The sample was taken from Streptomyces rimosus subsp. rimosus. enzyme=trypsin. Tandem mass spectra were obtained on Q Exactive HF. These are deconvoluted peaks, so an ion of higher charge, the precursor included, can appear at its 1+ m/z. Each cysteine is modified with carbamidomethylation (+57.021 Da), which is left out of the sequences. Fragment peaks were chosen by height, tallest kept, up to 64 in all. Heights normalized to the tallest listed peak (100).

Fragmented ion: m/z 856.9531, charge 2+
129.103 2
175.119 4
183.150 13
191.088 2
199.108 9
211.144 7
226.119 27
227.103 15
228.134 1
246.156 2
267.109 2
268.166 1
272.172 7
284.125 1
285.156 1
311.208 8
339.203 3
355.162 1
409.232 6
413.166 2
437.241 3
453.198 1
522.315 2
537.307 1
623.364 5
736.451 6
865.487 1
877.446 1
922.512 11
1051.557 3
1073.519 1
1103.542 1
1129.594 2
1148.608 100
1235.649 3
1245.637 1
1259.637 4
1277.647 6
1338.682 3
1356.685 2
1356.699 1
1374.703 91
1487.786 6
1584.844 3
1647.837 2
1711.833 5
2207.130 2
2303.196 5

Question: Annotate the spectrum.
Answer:
ion	m/z
y1 +R	175.119
y2 +P	272.172
y3 +H	409.232
y4 +I	522.315
y5 +T	623.364
y6 +I	736.451
y7 +E	865.487
y8 +G	922.512
y9 +E	1051.557
y10 +P	1148.608
y11 +E	1277.647
y12 +P	1374.703
y13 +L	1487.786
y14 +P	1584.844
b3 +GAP	226.119
b4 +L	339.203
y11-H2O	1259.637
y12-H2O	1356.685
a4	311.208
int PL-CO	183.150
int PE-CO	199.108
int PL	211.144
int PE	227.103
int PEG	284.125
int EPEG	413.166
int PLPE	437.241
int PEPE	453.198

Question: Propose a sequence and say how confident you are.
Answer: GAPLPEPEGEITIHPR - 99%

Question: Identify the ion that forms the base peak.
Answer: The peak at m/z 1148.608 belongs to y10, i.e. the last 10 residues (PEGEITIHPR), charge 1+.

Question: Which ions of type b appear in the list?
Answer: b3 and b4.

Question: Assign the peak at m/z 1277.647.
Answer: You are looking at y11 at m/z 1277.647, which corresponds to the last 11 residues (EPEGEITIHPR), charge 1+.